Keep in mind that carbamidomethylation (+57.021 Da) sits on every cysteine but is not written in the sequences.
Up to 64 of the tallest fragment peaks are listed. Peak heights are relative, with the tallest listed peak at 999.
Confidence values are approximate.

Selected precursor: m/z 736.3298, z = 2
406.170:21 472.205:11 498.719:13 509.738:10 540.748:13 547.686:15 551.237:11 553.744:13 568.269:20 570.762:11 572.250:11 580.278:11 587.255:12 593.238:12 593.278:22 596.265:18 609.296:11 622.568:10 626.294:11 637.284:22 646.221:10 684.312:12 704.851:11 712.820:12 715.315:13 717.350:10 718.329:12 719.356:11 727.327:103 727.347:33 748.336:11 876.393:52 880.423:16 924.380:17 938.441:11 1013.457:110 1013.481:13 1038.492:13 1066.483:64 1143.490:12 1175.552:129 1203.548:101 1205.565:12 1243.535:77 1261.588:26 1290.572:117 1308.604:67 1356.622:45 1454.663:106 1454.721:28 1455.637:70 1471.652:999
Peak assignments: 406.17 [y3], 748.34 [y6], 876.39 [y7], 1013.46 [y8], 1243.54 [y10], 1356.62 [y11], 596.27 [b5], 880.42 [b7], 1066.48 [b9], 1203.55 [b10], 1290.57 [b11], 498.72 [y8-NH3 2+], 593.28 [b10-H2O 2+], 637.28 [b11-NH3 2+], 568.27 [a5], 1038.49 [a9], 1175.55 [a10], 727.33 [parent-H2O 2+], 1471.65 [parent]
Likeliest peptide: DLTEHQRGEHSY
ID confidence: secure
Other candidates: nothing close
Formula: C61H90N20O23 | Error: -2.5 ppm | Intensity explained: 75% | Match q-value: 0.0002 | Protein match: Fe/S biogenesis protein NfuA (nfuA, P63022) | Observed mass: 1470.645 Da | Residues the ladder does not order: T3-E4, G8-E9

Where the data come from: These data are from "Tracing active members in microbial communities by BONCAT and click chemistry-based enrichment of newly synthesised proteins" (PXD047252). The study's record names Saccharomyces cerevisiae and Escherichia coli str. K-12 substr. W3110. Sample conditions: extract: newly synthesised protein eluate (amino acid-blocked streptavidin beads). The enzyme used for digestion was trypsin. What were the spectra measured on? Bruker Daltonics timsTOF series.